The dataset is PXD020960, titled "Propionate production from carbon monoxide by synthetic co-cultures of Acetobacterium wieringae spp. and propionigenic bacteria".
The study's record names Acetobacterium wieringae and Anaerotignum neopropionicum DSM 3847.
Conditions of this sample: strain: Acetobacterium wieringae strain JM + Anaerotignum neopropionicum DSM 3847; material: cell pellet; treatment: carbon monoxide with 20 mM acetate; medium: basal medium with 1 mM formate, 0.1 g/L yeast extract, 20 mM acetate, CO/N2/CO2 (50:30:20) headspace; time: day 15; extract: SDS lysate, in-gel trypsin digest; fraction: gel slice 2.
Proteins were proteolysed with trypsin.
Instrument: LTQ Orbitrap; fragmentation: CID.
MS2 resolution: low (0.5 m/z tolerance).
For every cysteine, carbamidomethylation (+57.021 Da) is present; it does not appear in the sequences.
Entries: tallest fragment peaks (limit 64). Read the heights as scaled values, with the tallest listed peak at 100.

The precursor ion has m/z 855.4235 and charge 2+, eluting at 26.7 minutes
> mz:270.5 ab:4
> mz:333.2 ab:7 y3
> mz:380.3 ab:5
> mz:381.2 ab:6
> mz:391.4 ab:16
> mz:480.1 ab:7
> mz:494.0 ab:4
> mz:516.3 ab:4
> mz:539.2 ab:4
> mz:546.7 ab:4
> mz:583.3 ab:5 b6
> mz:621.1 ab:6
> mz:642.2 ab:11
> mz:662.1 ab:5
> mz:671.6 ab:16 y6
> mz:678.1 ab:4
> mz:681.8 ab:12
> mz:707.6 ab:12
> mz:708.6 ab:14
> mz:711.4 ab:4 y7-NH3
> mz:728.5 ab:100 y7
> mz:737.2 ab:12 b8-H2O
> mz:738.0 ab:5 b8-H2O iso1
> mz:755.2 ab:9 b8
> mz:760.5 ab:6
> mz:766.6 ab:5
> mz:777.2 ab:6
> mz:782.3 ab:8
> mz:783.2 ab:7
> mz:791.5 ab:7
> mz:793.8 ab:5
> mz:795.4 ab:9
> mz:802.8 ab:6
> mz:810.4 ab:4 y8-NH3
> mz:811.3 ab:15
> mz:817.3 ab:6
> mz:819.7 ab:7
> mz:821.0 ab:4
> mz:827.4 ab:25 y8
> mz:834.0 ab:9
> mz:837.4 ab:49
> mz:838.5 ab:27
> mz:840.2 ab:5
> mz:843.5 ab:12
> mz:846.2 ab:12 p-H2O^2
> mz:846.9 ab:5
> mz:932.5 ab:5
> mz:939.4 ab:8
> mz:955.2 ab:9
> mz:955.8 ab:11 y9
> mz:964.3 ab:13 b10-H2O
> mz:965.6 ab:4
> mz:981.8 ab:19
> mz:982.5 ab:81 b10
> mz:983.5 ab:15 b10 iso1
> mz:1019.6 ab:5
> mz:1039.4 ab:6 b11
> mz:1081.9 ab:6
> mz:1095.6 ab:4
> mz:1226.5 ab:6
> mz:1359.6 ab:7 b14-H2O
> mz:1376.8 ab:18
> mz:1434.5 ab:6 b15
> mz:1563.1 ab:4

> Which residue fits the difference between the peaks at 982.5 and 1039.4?
gap=56.9; residue=glycine (G); residue mass=57.0

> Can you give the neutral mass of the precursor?
The expression (m/z − 1.00728) × 2 evaluates to 1708.832 Da.

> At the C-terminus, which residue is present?
That is lysine (K).

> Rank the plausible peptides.
[Gln->pyro-Glu]-QAIDGDTAQVGPQIGEK
ID confidence: confident

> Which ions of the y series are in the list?
y3, y6, y7, y8 and y9.